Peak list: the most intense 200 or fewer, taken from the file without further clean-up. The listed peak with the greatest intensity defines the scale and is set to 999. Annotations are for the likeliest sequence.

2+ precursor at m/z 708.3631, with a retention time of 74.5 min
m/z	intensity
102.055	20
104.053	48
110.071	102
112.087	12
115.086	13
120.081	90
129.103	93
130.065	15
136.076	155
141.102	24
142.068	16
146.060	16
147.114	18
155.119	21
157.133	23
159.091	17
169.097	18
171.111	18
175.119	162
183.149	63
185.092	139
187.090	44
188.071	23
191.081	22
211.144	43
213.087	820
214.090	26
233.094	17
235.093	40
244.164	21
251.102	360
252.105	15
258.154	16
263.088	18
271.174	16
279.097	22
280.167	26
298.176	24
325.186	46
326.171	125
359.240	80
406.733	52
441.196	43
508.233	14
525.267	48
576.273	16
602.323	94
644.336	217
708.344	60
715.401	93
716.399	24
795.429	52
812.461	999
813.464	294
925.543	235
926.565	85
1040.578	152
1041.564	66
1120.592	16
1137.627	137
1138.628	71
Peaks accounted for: none made
What it could be: no reliable match
Measured neutral mass: 1414.712 Da

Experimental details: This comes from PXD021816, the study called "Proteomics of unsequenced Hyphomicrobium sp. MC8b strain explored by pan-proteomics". Species sampled: Hyphomicrobium sp. MC8b. Cell pellets lysed in LDS buffer with bead beating; short SDS-PAGE, single gel band in-gel trypsin digestion; nanoLC C18 90-min gradient on Q Exactive HF, Top20 data-dependent HCD, label-free quantification. Sample details: strain: MC8b; material: cells; medium: mineral minimal medium; time: exponential phase; genome: PRJEB40967. Peptides were generated by digestion with trypsin. Which instrument? Q Exactive HF.